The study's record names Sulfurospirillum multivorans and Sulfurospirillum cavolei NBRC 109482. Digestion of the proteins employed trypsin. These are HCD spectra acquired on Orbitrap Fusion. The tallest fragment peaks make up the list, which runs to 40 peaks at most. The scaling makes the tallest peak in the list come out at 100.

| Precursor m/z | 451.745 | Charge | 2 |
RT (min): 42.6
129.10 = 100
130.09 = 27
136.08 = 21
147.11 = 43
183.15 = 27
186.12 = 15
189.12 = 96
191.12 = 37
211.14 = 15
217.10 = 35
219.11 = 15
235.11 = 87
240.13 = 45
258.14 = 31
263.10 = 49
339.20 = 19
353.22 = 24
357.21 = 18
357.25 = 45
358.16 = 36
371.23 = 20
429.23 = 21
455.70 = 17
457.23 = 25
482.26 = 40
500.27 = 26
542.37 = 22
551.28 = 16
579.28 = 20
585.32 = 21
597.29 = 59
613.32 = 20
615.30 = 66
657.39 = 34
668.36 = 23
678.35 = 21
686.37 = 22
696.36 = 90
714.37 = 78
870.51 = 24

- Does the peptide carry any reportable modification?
  No, there is none to report.

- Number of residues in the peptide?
  Residue count: 8.

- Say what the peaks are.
  y2 +LG 189.12; b2 +EK 258.14; b3 +L 371.23; b4 +E 500.27; b5 +D 615.30; b6 +V 714.37; b2-H2O 240.13; b3-H2O 353.22; b4-H2O 482.26; b5-H2O 597.29; b6-H2O 696.36; a6 686.37; internal-LED 358.16; internal-LEDV 457.23

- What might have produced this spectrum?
  EKLEDVLG, probability 99%
Probable second peptide in the scan: FDFAGGVDGKPIK, 3+, precursor 450.91. Ions: y1 147.11; b2 263.10; y3 357.25; y5 542.37; y6 657.39; y9 870.51